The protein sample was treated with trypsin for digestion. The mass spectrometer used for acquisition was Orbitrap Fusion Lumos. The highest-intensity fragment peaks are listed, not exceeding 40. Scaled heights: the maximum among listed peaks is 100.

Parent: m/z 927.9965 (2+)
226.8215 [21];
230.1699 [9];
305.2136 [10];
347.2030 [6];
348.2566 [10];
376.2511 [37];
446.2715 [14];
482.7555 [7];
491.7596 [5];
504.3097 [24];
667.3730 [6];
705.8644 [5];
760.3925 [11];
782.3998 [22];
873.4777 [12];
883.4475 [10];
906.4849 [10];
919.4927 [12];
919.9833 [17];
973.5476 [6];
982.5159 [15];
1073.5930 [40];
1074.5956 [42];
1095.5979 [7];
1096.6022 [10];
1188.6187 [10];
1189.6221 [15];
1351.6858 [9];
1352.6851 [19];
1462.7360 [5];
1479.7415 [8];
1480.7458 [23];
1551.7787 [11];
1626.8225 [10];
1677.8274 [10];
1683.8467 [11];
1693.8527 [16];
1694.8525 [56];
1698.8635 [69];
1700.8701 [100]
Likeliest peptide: (tmtpro)-AQYDTVLANEVTAR (firm, 99%)
Elemental formula: C74[13C]7H132N20[15N]2O27
Error: -1.3 ppm
Matched intensity: 42%
Backbone bonds with an ion: 9 of 13
Neutral mass: 1853.978 Da
Order not fixed by the main ion series: A8-E10, T12-R14
Ions assigned: 305.21: tag ion, 347.20: y3+, 348.26: a1+, 376.25: b1+, 446.27: y4+, 504.31: b2+, 667.37: b3+, 760.39: y7+, 782.40: b4+, 873.48: y8+, 883.45: b5+, 982.52: b6+, 1073.59: y10+, 1074.60: y10+ iso1, 1095.60: b7+, 1188.62: y11+, 1189.62: y11+ iso1, 1351.69: y12+, 1479.74: y13+